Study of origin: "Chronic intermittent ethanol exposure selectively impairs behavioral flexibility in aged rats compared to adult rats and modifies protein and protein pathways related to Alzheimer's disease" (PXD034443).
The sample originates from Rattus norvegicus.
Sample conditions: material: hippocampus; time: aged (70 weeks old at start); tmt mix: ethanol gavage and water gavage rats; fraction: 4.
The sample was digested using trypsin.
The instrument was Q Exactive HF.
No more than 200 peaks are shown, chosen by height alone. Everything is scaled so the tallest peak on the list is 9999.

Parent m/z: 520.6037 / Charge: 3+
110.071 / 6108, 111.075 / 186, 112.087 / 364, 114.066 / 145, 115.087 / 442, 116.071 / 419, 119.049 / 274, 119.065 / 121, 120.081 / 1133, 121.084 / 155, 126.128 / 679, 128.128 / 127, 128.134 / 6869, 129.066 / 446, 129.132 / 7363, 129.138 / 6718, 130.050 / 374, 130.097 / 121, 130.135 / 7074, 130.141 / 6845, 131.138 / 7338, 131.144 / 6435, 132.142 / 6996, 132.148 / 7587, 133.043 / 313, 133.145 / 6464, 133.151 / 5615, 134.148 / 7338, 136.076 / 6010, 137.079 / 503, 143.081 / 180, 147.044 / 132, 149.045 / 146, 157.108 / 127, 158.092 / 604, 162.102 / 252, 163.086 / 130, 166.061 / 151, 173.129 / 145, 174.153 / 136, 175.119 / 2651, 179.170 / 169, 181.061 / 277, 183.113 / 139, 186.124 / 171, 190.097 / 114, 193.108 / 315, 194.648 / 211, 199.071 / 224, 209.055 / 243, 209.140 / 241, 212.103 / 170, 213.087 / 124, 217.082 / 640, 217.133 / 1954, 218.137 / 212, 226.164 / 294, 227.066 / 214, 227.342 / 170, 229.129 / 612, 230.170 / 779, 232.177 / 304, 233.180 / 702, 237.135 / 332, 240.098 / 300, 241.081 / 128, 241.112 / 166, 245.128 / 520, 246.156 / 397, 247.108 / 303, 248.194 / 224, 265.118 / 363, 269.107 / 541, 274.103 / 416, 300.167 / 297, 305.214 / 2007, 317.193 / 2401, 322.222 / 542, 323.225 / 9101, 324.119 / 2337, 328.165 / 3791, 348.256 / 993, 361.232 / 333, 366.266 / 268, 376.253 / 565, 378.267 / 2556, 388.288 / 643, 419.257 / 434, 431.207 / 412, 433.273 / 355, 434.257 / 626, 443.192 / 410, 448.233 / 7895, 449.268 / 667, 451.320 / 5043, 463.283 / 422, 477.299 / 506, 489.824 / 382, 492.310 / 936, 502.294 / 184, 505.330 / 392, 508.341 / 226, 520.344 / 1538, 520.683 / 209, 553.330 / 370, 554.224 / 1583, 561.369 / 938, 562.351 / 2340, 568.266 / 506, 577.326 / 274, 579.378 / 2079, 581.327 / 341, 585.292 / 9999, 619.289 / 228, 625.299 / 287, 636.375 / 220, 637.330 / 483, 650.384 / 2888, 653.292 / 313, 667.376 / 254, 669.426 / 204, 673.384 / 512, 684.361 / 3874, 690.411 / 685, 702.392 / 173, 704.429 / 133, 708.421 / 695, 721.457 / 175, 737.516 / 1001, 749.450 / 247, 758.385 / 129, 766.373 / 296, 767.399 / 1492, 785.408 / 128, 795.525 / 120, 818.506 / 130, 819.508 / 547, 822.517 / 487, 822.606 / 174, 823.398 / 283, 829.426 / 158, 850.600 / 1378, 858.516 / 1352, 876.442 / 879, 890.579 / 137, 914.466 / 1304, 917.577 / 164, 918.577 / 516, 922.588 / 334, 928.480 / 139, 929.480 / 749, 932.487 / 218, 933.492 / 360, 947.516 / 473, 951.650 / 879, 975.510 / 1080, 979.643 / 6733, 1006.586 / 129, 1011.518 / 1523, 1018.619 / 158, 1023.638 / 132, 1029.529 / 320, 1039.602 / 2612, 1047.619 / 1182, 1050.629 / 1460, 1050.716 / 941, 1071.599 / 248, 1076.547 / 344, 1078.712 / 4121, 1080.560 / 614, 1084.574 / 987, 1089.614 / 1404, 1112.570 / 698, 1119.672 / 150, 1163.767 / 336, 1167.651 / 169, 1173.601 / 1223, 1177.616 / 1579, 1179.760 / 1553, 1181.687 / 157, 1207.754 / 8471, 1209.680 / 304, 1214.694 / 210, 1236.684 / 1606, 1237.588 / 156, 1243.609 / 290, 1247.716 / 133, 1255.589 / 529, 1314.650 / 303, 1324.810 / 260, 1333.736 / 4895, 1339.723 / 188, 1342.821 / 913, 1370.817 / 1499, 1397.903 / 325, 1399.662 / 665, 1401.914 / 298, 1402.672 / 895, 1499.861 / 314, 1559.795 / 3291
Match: [TMTpro]-Q[Ammonia-loss]DPFTVHMAAR [0.50]
What each peak is: y1+ 175.12, y2+ 246.16, y3+ 317.19, y4+ 448.23, y5+ 585.29, y6+ 684.36, y7+ 785.41, y9+ 1029.53, b5+ 876.44, b6+ 975.51, b7+ 1112.57, b8+ 1243.61, b9+ 1314.65, y1-H2O+ 157.11, y1-NH3+ 158.09, y2-NH3+ 229.13, y3-NH3+ 300.17, y4-NH3+ 431.21, y5-NH3+ 568.27, y7-H2O+ 767.40, y8-H2O+ 914.47, y9-H2O+ 1011.52, a6+ 947.52, a7+ 1084.57, precursor+ 1559.80, immonium H 110.07, immonium R-NH3 112.09, immonium F 120.08, cleaved tag 305.21, reporter 126.13, reporter 128.13, reporter 128.13, reporter 129.13, reporter 129.14, reporter 130.14, reporter 130.14, reporter 131.14, reporter 131.14, reporter 132.14, reporter 132.15, reporter 133.15, reporter 133.15, reporter 134.15, immonium H isotope 111.08, immonium F isotope 121.08